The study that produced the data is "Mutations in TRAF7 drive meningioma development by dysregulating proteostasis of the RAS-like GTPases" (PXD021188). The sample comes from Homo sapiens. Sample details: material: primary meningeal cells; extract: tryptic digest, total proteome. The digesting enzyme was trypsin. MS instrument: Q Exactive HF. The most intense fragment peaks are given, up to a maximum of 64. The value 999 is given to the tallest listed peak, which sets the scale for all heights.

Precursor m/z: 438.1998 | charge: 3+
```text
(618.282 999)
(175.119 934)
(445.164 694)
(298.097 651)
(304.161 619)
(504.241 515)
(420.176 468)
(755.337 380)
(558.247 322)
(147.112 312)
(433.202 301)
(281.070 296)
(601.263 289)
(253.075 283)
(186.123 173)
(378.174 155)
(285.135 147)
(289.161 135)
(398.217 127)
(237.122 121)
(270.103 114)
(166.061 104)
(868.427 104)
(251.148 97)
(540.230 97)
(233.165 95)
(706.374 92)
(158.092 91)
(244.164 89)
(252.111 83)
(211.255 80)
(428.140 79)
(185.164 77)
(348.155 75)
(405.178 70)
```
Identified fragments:
mz,ion
175.119,y1 +R
304.161,y2 +E
433.202,y3 +E
504.241,y4 +A
618.282,y5 +N
755.337,y6 +H
378.174,y6²⁺
868.427,y7 +I
298.097,b2 +C(cam)H
445.164,b3 +F
558.247,b4 +I
348.155,b5²⁺ +H
405.178,b6²⁺ +N
158.092,y1-NH3
270.103,a2
251.148,internal IH
285.135,internal HF
398.217,internal HFI
Interpretation: C(cam)HFIHNAEER (0.99)
Chemical formula: C55H81N19O17S | Calculated monoisotopic mass: 1311.5779 Da | Precursor error: -0.2 ppm | Matched intensity: 69% | Bond coverage: 8 of 9 | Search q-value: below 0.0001 | Taxon: Homo sapiens